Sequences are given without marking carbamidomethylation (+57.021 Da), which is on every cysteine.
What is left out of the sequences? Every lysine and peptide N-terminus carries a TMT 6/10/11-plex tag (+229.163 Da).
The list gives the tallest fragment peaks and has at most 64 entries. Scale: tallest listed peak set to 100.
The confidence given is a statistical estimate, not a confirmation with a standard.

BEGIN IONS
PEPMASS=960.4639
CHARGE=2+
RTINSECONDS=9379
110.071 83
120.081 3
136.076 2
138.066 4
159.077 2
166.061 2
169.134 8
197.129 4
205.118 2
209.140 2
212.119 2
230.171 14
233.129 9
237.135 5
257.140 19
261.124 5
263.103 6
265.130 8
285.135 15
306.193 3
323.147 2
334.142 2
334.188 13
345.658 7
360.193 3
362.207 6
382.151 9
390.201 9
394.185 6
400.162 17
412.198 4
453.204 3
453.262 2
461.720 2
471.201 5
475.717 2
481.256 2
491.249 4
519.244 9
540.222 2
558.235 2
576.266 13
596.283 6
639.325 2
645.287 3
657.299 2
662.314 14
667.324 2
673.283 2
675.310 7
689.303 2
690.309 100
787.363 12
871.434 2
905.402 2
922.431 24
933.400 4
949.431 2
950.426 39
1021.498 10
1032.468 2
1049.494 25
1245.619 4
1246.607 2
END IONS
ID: CEGNPYVPVHFDASV (0.99)
Calculated mass: 1918.9086 Da
Intensity explained: 88%
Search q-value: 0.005
Species: Bos taurus
Measured neutral mass: 1918.913 Da
Annotated peaks: 205.12 is y2, 675.31 is y6, 871.43 is y8, 390.20 is b1, 519.24 is b2, 576.27 is b3, 690.31 is b4, 787.36 is b5, 950.43 is b6, 1049.49 is b7, 1245.62 is b9, 657.30 is y6-18, 673.28 is b4-17, 933.40 is b6-17, 1032.47 is b7-17, 362.21 is a1, 491.25 is a2, 662.31 is a4, 922.43 is a6, 1021.50 is a7, 159.08 is int(AS), 169.13 is int(VP-28), 197.13 is int(VP), 209.14 is int(VH-28), 233.13 is int(PY-28), 237.14 is int(VH), 257.14 is int(HF-28), 261.12 is int(PY), 263.10 is int(FD), 285.14 is int(HF), 334.14 is int(FDA), 334.19 is int(PVH), 360.19 is int(PYV), 400.16 is int(HFD), 471.20 is int(HFDA), 481.26 is int(PVHF), 596.28 is int(PVHFD), 667.32 is int(PVHFDA), 110.07 is imm. H, 120.08 is imm. F, 136.08 is imm. Y, 230.17 is whole tag

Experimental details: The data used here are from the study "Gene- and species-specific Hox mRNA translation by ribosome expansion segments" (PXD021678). Sample origin: Mus musculus. The sample: strain: C3H/10T1/2; material: cell lysate; extract: 4xS1m aptamer RNA pulldown, RNase A eluate. Protein cleavage by trypsin. The instrument in this experiment was LTQ Orbitrap Elite; ions were fragmented by HCD.